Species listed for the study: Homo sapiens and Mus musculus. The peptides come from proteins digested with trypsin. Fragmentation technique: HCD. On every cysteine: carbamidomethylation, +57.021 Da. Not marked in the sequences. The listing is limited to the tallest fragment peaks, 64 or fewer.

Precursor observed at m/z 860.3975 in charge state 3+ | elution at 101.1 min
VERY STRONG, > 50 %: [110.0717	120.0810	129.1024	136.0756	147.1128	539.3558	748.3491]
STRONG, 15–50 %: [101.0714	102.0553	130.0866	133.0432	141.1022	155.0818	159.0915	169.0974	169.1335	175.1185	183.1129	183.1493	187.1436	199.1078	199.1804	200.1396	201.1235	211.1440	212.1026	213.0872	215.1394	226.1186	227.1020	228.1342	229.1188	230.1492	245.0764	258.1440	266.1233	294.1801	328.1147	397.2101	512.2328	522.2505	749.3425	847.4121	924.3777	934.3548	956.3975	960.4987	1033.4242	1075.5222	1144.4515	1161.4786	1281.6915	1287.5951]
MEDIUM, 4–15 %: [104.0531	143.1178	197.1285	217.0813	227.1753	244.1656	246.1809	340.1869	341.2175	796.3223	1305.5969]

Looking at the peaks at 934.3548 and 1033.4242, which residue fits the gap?
The spacing comes out at 99.0694. That corresponds to valine (V), residue mass 99.0684.

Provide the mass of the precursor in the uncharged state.
Subtract 1.00728 from the m/z and multiply the result by 3: 2578.171 Da.

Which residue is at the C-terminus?
Lysine [K].

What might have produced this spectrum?
#1 RYMAPEVLDETIQVDCFDSYK	0.99

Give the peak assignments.
y1	147.11
y3	397.21
y3 2+	199.11
y4	512.23
y7	934.35
y8	1033.42
y9	1161.48
b4	522.25
b6	748.35
b7	847.41
b8	960.50
b9	1075.52
b11	1305.60
y1-H2O	129.10
y1-NH3	130.09
y9-NH3	1144.45
b11-H2O	1287.60
internal-IQV	341.22
Q immonium	101.07
E immonium	102.06
M immonium	104.05
F immonium	120.08
C(cam) immonium	133.04
Y immonium	136.08

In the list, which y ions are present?
y1, y3, y4, y7, y8 and y9.